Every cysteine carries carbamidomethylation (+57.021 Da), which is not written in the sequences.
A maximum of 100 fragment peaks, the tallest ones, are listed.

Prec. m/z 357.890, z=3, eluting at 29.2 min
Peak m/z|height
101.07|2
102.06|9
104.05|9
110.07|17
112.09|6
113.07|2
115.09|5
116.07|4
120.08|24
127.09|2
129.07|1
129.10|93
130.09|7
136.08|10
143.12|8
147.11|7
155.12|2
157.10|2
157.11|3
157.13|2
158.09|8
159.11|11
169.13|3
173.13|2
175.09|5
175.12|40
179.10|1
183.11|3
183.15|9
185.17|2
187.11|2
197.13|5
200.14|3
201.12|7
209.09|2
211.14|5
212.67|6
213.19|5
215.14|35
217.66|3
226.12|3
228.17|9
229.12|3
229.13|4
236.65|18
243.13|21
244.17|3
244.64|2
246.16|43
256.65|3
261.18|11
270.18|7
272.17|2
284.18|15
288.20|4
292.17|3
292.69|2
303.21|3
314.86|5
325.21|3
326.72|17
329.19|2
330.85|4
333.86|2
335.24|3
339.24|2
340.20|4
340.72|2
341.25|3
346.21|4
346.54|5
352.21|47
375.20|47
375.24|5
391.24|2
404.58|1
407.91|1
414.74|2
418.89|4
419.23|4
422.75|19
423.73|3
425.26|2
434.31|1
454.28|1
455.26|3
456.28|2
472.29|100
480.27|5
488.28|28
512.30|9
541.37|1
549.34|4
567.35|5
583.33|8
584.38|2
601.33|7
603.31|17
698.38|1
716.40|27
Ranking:
#1 KVKLDLEAR (prob. 99%)
Explained intensity: 55%
Bond coverage: 8 of 8
Taxon: Homo sapiens
Observed mass: 1070.648 Da
Residues the ladder does not order: none
Explained peaks: 102.06 immonium E, 112.09 immonium R-NH3, 157.11 y1-H2O, 158.09 y1-NH3, 175.12 y1, 179.10 y3-H2O 2+, 201.12 int. LD-CO, 211.14 b2-NH3, 215.14 int. LE-CO, 228.17 b2, 229.12 int. LD, 229.13 y2-NH3, 243.13 int. LE, 244.64 y4 2+, 246.16 y2, 284.18 b5-NH3 2+, 292.69 b5 2+, 339.24 b3-NH3, 340.72 b6-NH3 2+, 341.25 int. VKL, 352.21 prec-NH3 3+, 375.20 y3, 422.75 y7 2+, 456.28 int. VKLD, 472.29 y8 2+, 488.28 y4, 567.35 b5-NH3, 584.38 b5, 603.31 y5, 698.38 y6-H2O, 716.40 y6

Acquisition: The sample was sourced from Homo sapiens. Conditions of this sample: strain: K562; material: cytoplasmic fraction; extract: total protein; method: nanoLC-MS/MS Q Exactive Plus, data-dependent; fraction: unfractionated. Proteolytic enzyme: trypsin. Ions fragmented via HCD.